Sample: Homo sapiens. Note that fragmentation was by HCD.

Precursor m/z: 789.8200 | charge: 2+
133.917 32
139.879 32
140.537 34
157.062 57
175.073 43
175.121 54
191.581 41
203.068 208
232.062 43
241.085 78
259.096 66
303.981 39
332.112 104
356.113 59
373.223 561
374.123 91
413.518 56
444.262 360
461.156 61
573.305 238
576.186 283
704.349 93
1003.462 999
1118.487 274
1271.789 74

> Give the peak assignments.
y1 (175.121) | y3 (373.223) | y4 (444.262) | y5 (573.305) | y6 (704.349) | y9 (1003.462) | y10 (1118.487) | b2 (203.068) | b3 (332.112) | b4 (461.156) | b5 (576.186) | a2 (175.073) | internal EE-H2O (241.085) | internal EE (259.096) | internal DEE-H2O (356.113) | internal DEE (374.123)

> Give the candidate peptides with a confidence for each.
SDEEDPDSMEAPTR
Match confidence: very high